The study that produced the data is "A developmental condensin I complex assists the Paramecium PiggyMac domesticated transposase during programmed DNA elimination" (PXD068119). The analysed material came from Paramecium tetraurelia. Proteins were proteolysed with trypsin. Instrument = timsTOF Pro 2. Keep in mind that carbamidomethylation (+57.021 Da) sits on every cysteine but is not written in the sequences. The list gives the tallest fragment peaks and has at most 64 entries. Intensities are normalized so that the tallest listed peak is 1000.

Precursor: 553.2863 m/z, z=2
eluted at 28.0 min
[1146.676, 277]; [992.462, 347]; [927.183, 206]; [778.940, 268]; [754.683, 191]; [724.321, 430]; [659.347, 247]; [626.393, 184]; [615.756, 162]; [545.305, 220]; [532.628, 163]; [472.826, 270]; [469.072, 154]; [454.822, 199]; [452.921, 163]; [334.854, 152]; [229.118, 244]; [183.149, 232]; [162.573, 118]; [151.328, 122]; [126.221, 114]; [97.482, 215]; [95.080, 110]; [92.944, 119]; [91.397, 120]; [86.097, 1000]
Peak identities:
* 86.097 = L/I immonium
* 992.462 = y9
* 659.347 = y6
* 229.118 = b2
* 545.305 = y5
Proposed peptides:
  IDAFNGNVQK | 90%
Calculated mass: 1104.5564 Da | Explained intensity: 34% | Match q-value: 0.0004 | Precursor neutral mass: 1104.558 Da | Order not fixed by the main ion series: A3-F4, G6-K10